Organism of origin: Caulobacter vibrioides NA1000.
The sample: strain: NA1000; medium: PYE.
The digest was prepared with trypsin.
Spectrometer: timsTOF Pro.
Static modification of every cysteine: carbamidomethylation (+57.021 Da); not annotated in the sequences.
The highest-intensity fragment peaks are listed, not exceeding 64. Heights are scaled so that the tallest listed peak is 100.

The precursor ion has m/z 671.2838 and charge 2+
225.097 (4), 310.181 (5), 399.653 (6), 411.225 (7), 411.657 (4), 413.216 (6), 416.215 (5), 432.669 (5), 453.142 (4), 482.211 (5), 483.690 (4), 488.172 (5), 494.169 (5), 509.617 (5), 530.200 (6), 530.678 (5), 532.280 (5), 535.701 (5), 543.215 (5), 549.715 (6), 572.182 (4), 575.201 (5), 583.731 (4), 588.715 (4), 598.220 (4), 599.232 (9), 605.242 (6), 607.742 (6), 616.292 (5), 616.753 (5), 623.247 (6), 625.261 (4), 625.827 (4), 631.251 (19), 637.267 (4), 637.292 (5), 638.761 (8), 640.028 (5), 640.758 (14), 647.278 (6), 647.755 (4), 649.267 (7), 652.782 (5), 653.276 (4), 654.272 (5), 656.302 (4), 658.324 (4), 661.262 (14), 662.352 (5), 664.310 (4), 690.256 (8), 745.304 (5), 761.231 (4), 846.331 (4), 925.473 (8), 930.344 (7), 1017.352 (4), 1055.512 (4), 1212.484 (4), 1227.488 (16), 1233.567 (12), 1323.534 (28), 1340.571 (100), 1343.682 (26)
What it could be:
* INSYGEQDTYK plus an aluminium ion in place of three protons (+23.958 Da), site not determined (confidence 25%)
Assigned peaks: 310.181 is y(2) | 411.225 is y(3) | 432.669 is y(7)^2 | 637.292 is y(5)-NH3 | 846.331 is y(7)-H2O